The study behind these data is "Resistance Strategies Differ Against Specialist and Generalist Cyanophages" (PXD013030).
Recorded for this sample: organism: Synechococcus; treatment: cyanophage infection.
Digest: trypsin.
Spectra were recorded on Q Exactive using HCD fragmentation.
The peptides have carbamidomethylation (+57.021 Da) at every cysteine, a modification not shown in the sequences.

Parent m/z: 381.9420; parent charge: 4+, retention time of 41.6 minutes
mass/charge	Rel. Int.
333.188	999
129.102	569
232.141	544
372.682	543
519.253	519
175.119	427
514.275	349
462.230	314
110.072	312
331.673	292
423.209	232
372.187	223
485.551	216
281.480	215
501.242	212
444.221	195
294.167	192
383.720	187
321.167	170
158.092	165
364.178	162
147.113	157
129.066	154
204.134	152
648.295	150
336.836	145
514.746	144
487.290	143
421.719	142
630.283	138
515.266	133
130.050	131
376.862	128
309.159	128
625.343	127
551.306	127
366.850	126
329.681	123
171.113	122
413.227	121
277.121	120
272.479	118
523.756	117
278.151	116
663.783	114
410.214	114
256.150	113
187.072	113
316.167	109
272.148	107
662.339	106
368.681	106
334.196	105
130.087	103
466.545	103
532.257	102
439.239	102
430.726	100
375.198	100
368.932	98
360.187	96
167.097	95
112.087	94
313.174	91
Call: RHEKPTQEGETGR (confident, 99%)
Formula: C61H101N23O23; Theoretical neutral mass: 1523.7441 Da; Matched intensity: 42%; Cleavages seen: 9 of 12; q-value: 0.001; Specificity: one end was not made by the enzyme
Interpreted peaks: {"110.072": "H immonium", "112.087": "R-NH3 immonium", "158.092": "y1-NH3", "167.097": "y3++", "175.119": "y1", "187.072": "internal EG", "232.141": "y2", "294.167": "b2", "333.188": "y3", "423.209": "b3", "430.726": "b7-NH3++", "439.239": "b7++", "444.221": "y4-H2O", "462.230": "y4", "501.242": "y5-H2O", "519.253": "y5", "523.756": "b9-NH3++", "551.306": "b4", "630.283": "y6-H2O", "648.295": "y6"}